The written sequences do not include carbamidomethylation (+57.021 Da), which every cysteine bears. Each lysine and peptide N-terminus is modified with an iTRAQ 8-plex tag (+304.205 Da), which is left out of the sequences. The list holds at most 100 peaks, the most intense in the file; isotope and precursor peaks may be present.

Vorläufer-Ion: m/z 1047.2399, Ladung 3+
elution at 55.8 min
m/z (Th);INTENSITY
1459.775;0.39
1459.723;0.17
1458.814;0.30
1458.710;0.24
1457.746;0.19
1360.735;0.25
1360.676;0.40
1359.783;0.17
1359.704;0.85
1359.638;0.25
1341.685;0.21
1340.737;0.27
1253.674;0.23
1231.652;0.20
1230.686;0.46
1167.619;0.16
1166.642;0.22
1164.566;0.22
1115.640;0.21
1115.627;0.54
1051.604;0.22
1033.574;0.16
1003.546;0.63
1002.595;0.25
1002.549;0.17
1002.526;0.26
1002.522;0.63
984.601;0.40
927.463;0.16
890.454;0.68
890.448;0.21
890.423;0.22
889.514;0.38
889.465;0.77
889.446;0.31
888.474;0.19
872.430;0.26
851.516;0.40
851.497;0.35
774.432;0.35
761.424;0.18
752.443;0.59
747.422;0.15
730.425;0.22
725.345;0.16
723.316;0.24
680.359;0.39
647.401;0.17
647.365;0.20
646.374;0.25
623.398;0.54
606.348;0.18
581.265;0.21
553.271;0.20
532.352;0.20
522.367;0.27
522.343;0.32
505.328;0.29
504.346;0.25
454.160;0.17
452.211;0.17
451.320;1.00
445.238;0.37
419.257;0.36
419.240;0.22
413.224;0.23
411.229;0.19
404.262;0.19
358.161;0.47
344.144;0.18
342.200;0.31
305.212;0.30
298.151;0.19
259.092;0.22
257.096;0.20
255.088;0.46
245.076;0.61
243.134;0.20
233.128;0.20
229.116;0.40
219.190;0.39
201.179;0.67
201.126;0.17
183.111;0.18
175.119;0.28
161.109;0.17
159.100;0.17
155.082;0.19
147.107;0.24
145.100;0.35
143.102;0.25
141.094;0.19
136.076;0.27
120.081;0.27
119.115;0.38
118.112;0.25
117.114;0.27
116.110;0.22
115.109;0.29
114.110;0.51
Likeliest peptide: NLNQDILDEVIEVSSDEAVETAK (99%)
Modified residues: only the fixed ones | Chemical formula: C120[13C]14H223N33[15N]2O50 | Backbone bonds with an ion: 16 of 22 | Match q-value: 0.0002 | Stretches of unproven order: L2-N3, V10-S14, E17-A18
Assigned peaks:
reporter ion: 114.11
reporter ion: 115.11
reporter ion: 116.11
reporter ion: 117.11
reporter ion: 118.11
reporter ion: 119.12
tag ion: 305.21
internal DEV: 344.14
internal LDE: 358.16
b1: 419.26
y1: 451.32
a2: 504.35
y2-NH3: 505.33
y2: 522.37
y3: 623.40
b3: 646.37
y4: 752.44
b4: 774.43
y5: 851.52
b5-NH3: 872.43
b5: 889.47
b6: 1002.55
y7-H2O: 1033.57
y7: 1051.60
b7: 1115.64
y8: 1166.64
b8: 1230.69
y9: 1253.67
b9-H2O: 1341.69
b9: 1359.70

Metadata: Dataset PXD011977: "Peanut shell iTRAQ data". The sample under study is from Arachis hypogaea. Sample conditions: run type: fraction series; material: shell; extract: high-pH reversed-phase peptide fraction; itraq channels: mixed treatment conditions. For digestion, trypsin was used. The measurements were made on TripleTOF 5600.